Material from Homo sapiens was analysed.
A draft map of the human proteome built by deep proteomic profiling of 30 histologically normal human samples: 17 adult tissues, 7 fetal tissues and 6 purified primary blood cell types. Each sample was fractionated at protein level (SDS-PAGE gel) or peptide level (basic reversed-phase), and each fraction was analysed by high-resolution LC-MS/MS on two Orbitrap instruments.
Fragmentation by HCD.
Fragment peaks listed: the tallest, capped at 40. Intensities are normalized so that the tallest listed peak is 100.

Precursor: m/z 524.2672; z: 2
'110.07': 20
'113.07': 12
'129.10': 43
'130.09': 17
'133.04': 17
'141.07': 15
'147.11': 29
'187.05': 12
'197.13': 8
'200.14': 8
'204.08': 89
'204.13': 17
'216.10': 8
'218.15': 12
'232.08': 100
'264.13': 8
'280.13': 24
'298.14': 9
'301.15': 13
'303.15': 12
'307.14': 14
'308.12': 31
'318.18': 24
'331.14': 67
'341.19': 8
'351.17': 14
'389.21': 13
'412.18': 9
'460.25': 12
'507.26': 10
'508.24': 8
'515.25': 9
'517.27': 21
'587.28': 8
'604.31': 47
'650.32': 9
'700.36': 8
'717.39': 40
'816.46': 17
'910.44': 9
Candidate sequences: {"C(cam)AVLSGAANGK": "almost certain"}
Mods: carbamidomethylation on C1
Molecular formula: C42H74N14O15S
Error: +1.9 ppm
Cleavages seen: 9 of 10
Species: Homo sapiens
Residues the ladder does not order: C1-A2
Matched peaks:
129.10 y1-H2O
130.09 y1-NH3
133.04 a1
147.11 y1
204.08 a2
204.13 y2
216.10 int. SGA
232.08 b2
301.15 y3-NH3
303.15 a3
318.18 y3
331.14 b3
389.21 y4
460.25 y5
517.27 y6
587.28 y7-NH3
604.31 y7
700.36 y8-NH3
717.39 y8
816.46 y9